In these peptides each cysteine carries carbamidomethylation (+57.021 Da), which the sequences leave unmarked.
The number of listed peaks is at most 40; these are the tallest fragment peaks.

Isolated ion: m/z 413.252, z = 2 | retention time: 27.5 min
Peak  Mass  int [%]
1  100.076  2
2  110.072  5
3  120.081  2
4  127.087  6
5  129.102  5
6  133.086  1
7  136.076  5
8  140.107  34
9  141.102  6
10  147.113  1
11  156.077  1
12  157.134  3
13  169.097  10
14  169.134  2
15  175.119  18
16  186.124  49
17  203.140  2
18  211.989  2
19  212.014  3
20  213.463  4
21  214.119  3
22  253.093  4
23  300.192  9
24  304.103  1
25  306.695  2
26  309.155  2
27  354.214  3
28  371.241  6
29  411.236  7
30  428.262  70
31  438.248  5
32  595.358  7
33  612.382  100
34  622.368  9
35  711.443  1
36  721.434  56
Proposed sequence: NVK[Propionyl]GPVR (90%)
Matched intensity: 60%; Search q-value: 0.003; Neutral mass: 824.489 Da; Stretches of unproven order: N1-V2, P5-V6
Ion assignments: 175.119 is y1, 186.124 is a2, 214.119 is b2, 306.695 is y5 2+, 354.214 is y3-NH3, 371.241 is y3, 411.236 is y4-NH3, 428.262 is y4, 595.358 is y5-NH3, 612.382 is y5

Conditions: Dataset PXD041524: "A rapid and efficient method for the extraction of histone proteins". Organism(s): Saccharomyces cerevisiae. The protease here was trypsin. MS instrument: Q Exactive HF.